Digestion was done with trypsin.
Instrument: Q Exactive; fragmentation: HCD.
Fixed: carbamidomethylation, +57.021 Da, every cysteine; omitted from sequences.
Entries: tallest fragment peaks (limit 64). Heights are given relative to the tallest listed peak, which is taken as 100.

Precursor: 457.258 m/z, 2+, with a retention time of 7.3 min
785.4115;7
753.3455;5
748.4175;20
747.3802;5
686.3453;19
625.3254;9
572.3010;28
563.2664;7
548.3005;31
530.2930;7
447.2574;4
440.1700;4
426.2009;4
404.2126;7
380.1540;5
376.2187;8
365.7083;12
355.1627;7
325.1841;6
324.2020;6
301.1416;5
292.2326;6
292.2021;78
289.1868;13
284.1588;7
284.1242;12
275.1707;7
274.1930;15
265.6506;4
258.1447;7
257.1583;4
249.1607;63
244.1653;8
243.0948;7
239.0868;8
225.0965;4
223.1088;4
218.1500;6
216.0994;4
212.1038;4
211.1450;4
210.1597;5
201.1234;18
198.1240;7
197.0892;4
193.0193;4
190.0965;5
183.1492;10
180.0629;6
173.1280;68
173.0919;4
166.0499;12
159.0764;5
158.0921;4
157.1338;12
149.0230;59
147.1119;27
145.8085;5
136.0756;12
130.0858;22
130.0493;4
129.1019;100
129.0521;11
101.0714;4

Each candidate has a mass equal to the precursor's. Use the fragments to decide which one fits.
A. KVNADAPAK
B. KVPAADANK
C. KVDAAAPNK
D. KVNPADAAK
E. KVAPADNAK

KVNPADAAK (D).

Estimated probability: 99%
Peak labels: y1 = 147.1119 | y2 = 218.1500 | y3 = 289.1868 | y4 = 404.2126 | y6 = 572.3010 | y7 = 686.3453 | y8 = 785.4115 | b6 = 625.3254 | y1-H2O = 129.1019 | y1-NH3 = 130.0858 | y2-NH3 = 201.1234 | b2-H2O = 210.1597 | b2-NH3 = 211.1450 | b3-H2O = 324.2020 | b3-NH3 = 325.1841 | int PAD = 284.1242 | int PADA = 355.1627